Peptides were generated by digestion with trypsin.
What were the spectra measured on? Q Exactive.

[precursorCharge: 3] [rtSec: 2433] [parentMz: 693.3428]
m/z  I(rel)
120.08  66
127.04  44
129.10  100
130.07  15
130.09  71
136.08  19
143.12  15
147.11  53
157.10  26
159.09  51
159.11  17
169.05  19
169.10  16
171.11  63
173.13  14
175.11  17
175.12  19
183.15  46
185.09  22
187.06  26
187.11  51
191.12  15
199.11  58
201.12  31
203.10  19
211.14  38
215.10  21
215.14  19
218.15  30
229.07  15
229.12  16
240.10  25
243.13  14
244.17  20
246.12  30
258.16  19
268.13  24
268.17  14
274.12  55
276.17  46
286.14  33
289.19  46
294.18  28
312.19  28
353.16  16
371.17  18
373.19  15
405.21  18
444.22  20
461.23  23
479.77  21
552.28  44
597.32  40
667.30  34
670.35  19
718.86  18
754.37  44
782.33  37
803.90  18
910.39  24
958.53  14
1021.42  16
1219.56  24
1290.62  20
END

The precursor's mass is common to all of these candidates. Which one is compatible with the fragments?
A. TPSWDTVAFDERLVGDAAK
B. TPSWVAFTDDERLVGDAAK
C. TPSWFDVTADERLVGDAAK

B, sequence TPSWVAFTDDERLVGDAAK. Matched b and y ions by option: 9 for A, 11 for B and 9 for C.

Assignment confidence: high
Annotated peaks:
* 129.10 = y1-H2O+
* 130.09 = y1-NH3+
* 120.08 = immonium F
* 171.11 = a2+
* 199.11 = b2+
* 147.11 = y1+
* 159.09 = immonium W
* 289.19 = y3+
* 754.37 = y14++
* 286.14 = b3+
* 201.12 = y2-NH3+
* 218.15 = y2+
* 268.13 = b3-H2O+
* 461.23 = y5+
* 479.77 = y9++
* 444.22 = internal SWVA
* 803.90 = y15++
* 371.17 = internal PSW
* 718.86 = y13++
* 353.16 = internal PSW-H2O
* 373.19 = internal SWV
* 958.53 = y9+